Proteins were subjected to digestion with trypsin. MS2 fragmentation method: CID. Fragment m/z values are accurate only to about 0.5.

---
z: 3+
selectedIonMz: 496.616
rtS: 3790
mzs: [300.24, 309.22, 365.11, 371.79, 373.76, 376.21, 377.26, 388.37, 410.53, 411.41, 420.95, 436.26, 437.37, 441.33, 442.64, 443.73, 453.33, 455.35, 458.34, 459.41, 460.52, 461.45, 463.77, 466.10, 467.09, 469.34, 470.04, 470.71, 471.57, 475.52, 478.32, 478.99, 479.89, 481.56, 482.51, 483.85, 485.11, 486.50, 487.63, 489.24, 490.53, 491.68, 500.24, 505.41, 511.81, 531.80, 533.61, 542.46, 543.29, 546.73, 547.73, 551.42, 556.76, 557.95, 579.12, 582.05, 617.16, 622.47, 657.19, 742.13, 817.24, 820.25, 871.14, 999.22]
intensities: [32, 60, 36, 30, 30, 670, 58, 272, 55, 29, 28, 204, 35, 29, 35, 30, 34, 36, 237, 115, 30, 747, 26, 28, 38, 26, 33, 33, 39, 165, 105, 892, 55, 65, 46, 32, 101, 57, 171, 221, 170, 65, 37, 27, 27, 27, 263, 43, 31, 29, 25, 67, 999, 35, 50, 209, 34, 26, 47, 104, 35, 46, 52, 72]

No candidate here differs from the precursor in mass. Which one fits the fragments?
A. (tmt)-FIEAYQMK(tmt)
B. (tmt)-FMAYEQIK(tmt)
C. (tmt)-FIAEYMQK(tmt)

(B)
Matching the b and y ions to the spectrum gives 5 for A, 12 for B and 6 for C.

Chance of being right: 0.99
Ions assigned: 556.76 (b7 2+ or y7 2+); 376.21 (y1); 489.24 (y2); 436.26 (b5 2+); 742.13 (b4); 579.12 (b3); 455.35 (y5 2+); 373.76 (y4 2+)